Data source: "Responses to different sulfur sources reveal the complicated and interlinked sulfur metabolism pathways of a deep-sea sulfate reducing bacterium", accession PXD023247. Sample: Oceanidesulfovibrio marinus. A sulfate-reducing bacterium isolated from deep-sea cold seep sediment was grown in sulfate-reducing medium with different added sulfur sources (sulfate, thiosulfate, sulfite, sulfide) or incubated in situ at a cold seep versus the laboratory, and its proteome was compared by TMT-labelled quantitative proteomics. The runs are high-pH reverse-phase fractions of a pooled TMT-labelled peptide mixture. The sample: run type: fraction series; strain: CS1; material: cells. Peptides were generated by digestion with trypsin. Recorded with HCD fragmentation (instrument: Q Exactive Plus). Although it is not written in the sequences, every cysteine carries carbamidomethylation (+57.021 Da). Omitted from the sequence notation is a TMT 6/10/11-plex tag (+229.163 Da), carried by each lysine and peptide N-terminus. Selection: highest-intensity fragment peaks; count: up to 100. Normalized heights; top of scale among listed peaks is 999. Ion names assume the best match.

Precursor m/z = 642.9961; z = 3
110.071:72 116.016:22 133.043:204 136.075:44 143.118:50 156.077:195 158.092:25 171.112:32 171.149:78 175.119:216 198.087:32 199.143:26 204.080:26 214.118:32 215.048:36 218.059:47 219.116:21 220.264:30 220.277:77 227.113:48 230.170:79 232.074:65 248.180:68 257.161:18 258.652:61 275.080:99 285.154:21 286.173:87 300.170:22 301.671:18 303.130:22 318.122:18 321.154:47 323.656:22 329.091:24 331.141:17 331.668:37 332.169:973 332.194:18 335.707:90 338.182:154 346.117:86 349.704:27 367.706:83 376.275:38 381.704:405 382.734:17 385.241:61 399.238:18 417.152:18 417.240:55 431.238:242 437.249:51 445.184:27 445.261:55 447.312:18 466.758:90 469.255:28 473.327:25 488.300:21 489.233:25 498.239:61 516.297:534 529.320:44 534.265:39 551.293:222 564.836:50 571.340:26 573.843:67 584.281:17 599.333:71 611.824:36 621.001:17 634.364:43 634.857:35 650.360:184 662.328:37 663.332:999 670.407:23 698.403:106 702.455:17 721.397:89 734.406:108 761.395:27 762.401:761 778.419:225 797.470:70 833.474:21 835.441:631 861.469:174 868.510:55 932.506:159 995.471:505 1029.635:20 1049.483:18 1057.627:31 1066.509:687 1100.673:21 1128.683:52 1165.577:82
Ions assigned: y1 +R at 175.12; y2 +Y at 338.18; y3 +V at 437.25; y4 +N at 551.29; y5 +V at 650.36; y6 +A at 721.40; y7 +G at 778.42; y8 +G at 835.44; y9 +C at 995.47; y9++ at 498.24; y10 +A at 1066.51; y11 +V at 1165.58; b2 +TN at 445.26; b3 +A at 516.30; b4 +M[Oxidation] at 663.33; b5 +V at 762.40; b6 +V at 861.47; b7 +A at 932.51; y1-NH3 at 158.09; y2-NH3 at 321.15; y4-NH3 at 534.27; y7-NH3 at 761.40; y10-NH3 at 1049.48; b4-CH4SO at 599.33; b5-CH4SO at 698.40; b6-CH4SO at 797.47; b7-CH4SO at 868.51; a3 at 488.30; a5 at 734.41; a6 at 833.47; VA-CO internal at 143.12; VA internal at 171.11; VV-CO internal at 171.15; VV internal at 199.14; AC-CO internal at 204.08; VN internal at 214.12; CG internal at 218.06; AC internal at 232.07; CGG internal at 275.08; AVN internal at 285.15; VAC internal at 331.14; ACGG internal at 346.12; Imm-C(cam) at 133.04; Imm-Y at 136.08; whole tag at 230.17
Leading candidate: TNAM[Oxidation]VVACGGAVNVYR
ID confidence: 99%
Mods: oxidation on M4; Formula: C78[13C]4H136N23[15N]O25S2; Mass error: +0.5 ppm; Neutral mass: 1925.966 Da